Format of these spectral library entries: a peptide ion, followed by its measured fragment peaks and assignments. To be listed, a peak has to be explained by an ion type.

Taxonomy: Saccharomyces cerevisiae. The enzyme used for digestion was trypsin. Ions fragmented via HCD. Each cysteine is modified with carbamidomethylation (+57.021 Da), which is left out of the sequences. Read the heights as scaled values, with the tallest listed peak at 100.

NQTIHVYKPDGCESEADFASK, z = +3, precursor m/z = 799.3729
120.081	18	imm(F)
129.103	72	y1-H2O
147.113	27	y1
226.083	27	b2-NH3
234.146	55	y2
237.135	19	internal HV
243.110	77	b2
305.182	21	y3
326.147	45	b3-H2O
344.158	32	b3
439.231	27	b4-H2O
452.252	46	y4
594.301	34	b5
598.808	18	b10(2+)
693.369	31	b6
706.786	63	y13(2+)
770.833	20	y14(2+)
771.853	21	b13(2+)
793.362	21	precursor-H2O(3+)
793.692	58	precursor-NH3(3+)
852.365	35	y15(2+)
854.387	35	y8
856.433	22	b7
901.900	29	y16(2+)
970.427	100	y17(2+)
972.924	53	b17(2+)
983.434	15	y9
1026.972	27	y18(2+)
1077.494	36	y19(2+)
1200.483	29	y11
1412.561	53	y13
Confidence: high, 99%

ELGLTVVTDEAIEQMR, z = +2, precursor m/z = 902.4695
175.120	8	y1
201.125	7	internal TV
215.140	16	a2
225.125	14	b2-H2O
243.135	8	b2
272.163	11	a3
300.158	25	b3
385.248	16	a4
395.232	6	b4-H2O
413.243	7	b4
434.222	10	y3
496.281	29	b5-H2O
514.291	11	b5
563.266	15	y4
595.350	19	b6-H2O
613.360	8	b6
676.350	9	y5
747.388	15	y6
876.432	22	y7
991.459	25	y8
1092.508	90	y9
1191.577	100	y10
1290.647	45	y11
1391.695	55	y12
1561.802	7	y14
Confidence: high, 99%

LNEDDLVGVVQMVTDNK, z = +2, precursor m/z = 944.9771
129.103	23	y1-H2O
147.114	13	y1
228.136	38	b2
261.158	23	y2
357.180	14	b3
477.235	44	y4
576.306	16	y5
587.237	32	b5
700.318	16	b6
707.349	13	y6
799.384	13	b7
835.405	17	y7
934.471	27	y8
1090.564	100	y10
1189.632	47	y11
1302.709	12	y12
Confidence: high, 99%

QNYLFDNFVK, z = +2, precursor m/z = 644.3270
101.071	15	a1
120.081	50	imm(F)
129.103	26	y1-H2O
130.087	19	y1-NH3
136.076	90	imm(Y)
147.114	35	y1
225.100	25	b2-H2O
226.084	24	b2-NH3
243.111	29	b2
246.183	18	y2
377.149	20	internal FDN
388.165	10	b3-H2O
389.149	40	b3-NH3
406.176	13	b3
501.251	10	b4-H2O
502.234	9	b4-NH3
507.297	25	y4
524.219	14	internal FDNF
622.325	33	y5
635.323	53	precursor-H2O(2+)
763.350	9	b6-H2O
769.395	100	y6
877.392	17	b7-H2O
882.480	41	y7
1024.463	14	b8-H2O
1045.545	29	y8
Confidence: high, 99%